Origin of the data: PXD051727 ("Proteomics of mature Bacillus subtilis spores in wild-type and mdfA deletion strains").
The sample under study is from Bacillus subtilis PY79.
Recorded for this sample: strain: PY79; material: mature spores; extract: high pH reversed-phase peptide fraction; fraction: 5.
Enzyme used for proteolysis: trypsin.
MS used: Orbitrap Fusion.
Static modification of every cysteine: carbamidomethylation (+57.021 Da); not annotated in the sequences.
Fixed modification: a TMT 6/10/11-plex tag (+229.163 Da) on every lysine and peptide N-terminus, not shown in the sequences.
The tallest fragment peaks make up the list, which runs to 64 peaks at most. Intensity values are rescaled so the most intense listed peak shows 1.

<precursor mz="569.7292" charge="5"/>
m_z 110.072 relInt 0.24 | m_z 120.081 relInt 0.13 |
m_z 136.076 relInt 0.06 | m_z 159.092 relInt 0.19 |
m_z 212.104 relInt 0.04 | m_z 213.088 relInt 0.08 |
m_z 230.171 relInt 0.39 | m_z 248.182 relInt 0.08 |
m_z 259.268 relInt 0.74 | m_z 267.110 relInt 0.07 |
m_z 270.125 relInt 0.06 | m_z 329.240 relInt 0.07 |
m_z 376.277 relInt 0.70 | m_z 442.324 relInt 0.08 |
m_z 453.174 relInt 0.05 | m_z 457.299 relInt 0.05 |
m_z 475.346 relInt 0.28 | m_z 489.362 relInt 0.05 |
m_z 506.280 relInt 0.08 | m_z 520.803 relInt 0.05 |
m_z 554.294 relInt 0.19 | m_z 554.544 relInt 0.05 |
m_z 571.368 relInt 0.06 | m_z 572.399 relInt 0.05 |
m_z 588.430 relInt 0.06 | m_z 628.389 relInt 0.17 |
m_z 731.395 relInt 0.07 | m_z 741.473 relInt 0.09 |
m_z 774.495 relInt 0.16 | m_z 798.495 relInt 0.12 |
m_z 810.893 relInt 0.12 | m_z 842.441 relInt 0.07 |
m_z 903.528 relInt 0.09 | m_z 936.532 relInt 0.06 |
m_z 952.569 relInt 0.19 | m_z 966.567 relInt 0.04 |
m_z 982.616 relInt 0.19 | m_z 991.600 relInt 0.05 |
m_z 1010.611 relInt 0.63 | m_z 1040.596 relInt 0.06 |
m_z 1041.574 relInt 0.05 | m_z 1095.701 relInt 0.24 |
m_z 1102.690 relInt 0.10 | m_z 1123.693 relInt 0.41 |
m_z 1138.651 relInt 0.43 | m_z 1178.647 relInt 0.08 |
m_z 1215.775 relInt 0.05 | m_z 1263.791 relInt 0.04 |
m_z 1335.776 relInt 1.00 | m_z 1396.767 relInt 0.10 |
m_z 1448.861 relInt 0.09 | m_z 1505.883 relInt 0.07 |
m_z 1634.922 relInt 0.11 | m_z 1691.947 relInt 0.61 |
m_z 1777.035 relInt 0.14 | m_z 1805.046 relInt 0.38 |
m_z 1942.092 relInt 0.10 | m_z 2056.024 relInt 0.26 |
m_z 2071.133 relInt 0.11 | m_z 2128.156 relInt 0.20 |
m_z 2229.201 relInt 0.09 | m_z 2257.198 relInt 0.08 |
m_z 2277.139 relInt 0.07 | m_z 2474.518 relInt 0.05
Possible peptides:
1. FEFKLPDIGEGIHEGEIVK (confidence 99%)
Modified residues: only the fixed ones | Molecular formula: C124[13C]12H213N26[15N]3O36 | Intensity explained: 63% | Cleavages seen: 15 of 18 | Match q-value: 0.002 | Protein: Dihydrolipoyllysine-residue acetyltransferase component of pyruvate dehydrogenase complex (pdhC, P21883) | Protein's organism: Bacillus subtilis | Measured neutral mass: 2843.610 Da | Cleavage: one end was not made by the enzyme
Annotation: 376.277 (y1), 475.346 (y2), 588.430 (y3), 774.495 (y5), 1040.596 (y7), 520.803 (y7²⁺), 1396.767 (y11), 506.280 (b2), 1010.611 (b4), 1123.693 (b5), 1335.776 (b7), 1448.861 (b8), 1505.883 (b9), 1634.922 (b10), 1691.947 (b11), 1805.046 (b12), 1942.092 (b13), 2071.133 (b14), 2128.156 (b15), 2257.198 (b16), 982.616 (a4), 1095.701 (a5), 1777.035 (a12), 2229.201 (a16), 213.088 (int. PD), 267.110 (int. HE), 453.174 (int. HEGE), 110.072 (immonium H), 120.081 (immonium F), 230.171 (tag ion)